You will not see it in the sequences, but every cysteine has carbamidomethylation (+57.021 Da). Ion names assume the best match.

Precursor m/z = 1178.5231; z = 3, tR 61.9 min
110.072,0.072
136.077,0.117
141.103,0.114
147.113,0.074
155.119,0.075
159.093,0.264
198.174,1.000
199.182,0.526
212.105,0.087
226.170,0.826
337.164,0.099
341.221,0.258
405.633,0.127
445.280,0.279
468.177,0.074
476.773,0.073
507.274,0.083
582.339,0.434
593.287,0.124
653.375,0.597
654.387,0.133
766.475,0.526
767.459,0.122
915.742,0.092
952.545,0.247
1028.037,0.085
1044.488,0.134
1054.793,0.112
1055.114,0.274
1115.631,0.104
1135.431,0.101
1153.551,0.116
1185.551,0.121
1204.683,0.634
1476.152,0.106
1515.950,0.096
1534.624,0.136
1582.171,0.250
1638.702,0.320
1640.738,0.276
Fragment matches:
y6: 653.38
a2: 199.18
y5: 582.34
y4: 445.28
imm W: 159.09
b3: 341.22
y8: 952.55
imm Y: 136.08
internal AHQ: 337.16
y1: 147.11
y8^2: 476.77
imm H: 110.07
Possible peptides: {"LINPDGSESGCGGWGHMM(+15.99)GDEGSAYWIAHQAVK": 0.30, "LINPDGSESGCGGWGHM(+15.99)MGDEGSAYWIAHQAVK": 0.30}
Localization is not certain.
Neutral mass: 3532.547 Da

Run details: This one is from Homo sapiens. Digestion of the proteins employed trypsin. Ions fragmented via HCD.